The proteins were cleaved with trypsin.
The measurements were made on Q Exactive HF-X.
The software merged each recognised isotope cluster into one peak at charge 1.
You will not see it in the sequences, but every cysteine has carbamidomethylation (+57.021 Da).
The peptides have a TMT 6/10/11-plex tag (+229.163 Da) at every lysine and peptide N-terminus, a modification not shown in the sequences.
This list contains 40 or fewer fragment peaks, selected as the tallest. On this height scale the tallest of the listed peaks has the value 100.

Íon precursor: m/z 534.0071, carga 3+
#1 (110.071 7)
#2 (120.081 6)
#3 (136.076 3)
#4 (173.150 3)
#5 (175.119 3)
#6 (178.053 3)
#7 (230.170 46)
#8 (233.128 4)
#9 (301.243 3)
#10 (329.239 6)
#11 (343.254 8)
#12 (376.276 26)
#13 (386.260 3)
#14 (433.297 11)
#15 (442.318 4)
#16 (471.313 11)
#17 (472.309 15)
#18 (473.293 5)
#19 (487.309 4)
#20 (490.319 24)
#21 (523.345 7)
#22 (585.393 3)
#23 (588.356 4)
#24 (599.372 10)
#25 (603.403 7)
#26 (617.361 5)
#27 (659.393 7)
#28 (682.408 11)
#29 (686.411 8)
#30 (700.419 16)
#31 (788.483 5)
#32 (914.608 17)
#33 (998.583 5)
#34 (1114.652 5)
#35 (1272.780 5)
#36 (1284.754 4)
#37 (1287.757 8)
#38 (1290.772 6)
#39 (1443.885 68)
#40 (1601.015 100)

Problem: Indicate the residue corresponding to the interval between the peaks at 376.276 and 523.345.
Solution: Here the gap is 147.069, a match for phenylalanine (F) with its residue mass of 147.068.

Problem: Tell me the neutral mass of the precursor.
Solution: By the relation M = (m/z − 1.00728) × 3, M is 1598.999 Da.

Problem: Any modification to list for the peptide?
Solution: Negative.

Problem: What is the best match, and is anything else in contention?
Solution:
1. VLKDYFK (confidence 99%)

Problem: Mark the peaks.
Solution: 120.081 immonium F; 136.076 immonium Y; 230.170 whole tag; 301.243 a1; 329.239 b1; 376.276 y1; 442.318 b2; 523.345 y2; 686.411 y3; 914.608 b4

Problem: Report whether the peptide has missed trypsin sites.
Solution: Number missed: 1, directly after K3.

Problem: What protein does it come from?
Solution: Cysteine--tRNA ligase, cytoplasmic (CARS1, P49589), residues 80 to 86.